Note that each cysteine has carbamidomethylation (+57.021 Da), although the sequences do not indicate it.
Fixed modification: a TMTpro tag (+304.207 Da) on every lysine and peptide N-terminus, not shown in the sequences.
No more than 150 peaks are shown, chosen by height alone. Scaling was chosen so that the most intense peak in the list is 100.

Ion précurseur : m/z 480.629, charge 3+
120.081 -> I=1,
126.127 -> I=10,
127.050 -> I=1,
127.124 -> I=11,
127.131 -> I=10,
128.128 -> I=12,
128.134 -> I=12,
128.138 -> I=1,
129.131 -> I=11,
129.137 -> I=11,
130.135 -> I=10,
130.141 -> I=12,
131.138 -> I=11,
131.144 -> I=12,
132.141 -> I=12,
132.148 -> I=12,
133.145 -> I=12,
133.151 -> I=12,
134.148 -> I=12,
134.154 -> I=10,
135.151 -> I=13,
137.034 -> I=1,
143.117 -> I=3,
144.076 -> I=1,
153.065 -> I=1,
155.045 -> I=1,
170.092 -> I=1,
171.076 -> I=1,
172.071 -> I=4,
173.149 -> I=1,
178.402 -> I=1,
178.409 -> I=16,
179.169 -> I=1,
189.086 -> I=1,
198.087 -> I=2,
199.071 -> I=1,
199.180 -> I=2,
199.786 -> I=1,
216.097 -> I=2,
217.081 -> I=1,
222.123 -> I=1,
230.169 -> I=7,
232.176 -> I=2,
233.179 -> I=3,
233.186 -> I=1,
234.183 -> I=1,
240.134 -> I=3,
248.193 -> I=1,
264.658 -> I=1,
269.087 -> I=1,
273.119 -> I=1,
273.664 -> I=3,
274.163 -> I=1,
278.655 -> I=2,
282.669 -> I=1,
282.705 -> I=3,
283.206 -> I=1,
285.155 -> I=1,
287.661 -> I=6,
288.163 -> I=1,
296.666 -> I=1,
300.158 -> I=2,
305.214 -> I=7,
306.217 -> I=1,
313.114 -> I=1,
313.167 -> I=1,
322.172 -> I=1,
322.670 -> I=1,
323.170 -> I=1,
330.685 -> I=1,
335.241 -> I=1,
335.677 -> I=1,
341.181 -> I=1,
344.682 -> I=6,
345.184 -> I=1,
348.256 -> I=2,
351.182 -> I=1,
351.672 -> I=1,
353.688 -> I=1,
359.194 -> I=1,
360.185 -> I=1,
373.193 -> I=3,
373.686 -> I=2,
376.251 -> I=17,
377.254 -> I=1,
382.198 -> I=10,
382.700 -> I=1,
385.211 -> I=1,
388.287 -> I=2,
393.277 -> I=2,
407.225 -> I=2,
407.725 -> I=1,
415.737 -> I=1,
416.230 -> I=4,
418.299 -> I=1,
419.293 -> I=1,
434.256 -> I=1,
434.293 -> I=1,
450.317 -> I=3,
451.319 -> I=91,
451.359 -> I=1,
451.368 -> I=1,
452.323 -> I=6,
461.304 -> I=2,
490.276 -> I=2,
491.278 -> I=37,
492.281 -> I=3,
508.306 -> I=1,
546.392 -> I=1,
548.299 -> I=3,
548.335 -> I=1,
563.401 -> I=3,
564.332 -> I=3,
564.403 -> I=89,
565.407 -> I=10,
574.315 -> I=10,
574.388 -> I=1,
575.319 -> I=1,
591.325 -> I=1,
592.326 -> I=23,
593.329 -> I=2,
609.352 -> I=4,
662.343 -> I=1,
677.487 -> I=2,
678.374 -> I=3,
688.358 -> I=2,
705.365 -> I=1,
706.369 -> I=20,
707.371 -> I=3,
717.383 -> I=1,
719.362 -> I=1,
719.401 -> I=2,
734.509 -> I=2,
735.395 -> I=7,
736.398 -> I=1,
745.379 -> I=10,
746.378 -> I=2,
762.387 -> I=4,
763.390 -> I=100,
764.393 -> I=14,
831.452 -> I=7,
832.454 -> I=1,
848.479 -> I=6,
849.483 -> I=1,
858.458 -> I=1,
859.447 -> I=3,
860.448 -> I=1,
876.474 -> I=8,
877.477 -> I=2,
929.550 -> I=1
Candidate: ADTNGIIK
Est. probability: 0.99
PTMs: only the fixed ones; Chemical formula: C51[13C]14H112N12[15N]4O19; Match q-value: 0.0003; Taxon: Homo sapiens; Neutral mass: 1438.865 Da
Ion assignments: 451.319: y_1; 564.403: y_2; 282.705: y_2++; 677.487: y_3; 734.509: y_4; 376.251: b_1; 491.278: b_2; 592.326: b_3; 706.369: b_4; 763.390: b_5; 876.474: b_6; 434.293: y_1-NH3; 546.392: y_2-H2O; 574.315: b_3-H2O; 688.358: b_4-H2O; 745.379: b_5-H2O; 858.458: b_6-H2O; 859.447: b_6-NH3; 348.256: a_1; 564.332: a_3; 678.374: a_4; 735.395: a_5; 848.479: a_6; 144.076: NG-CO internal; 172.071: NG internal; 189.086: DT-CO internal; 198.087: TN-H2O internal; 199.071: DT-H2O internal; 216.097: TN internal; 217.081: DT internal; 273.119: TNG internal; 285.155: NGI internal; 305.214: intact tag; 126.127: reporter ion; 127.124: reporter ion; 127.131: reporter ion; 128.128: reporter ion; 128.134: reporter ion; 128.138: reporter ion; 129.131: reporter ion; 129.137: reporter ion; 130.135: reporter ion; 130.141: reporter ion; 131.138: reporter ion; 131.144: reporter ion; 132.141: reporter ion; 132.148: reporter ion; 133.145: reporter ion; 133.151: reporter ion; 134.148: reporter ion; 134.154: reporter ion; 135.151: reporter ion; 283.206: y_2++ isotope; 306.217: intact tag isotope; 377.254: b_1 isotope; 452.323: y_1 isotope; 492.281: b_2 isotope; 565.407: y_2 isotope; 575.319: b_3-H2O isotope; 593.329: b_3 isotope; 707.371: b_4 isotope; 736.398: a_5 isotope; 746.378: b_5-H2O isotope; 764.393: b_5 isotope; 849.483: a_6 isotope; 860.448: b_6-NH3 isotope; 877.477: b_6 isotope

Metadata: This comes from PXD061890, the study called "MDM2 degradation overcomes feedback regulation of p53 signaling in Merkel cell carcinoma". The sample was obtained from Homo sapiens. Digestion was done with trypsin. Tandem mass spectra were obtained on Orbitrap Fusion Lumos by means of HCD fragmentation.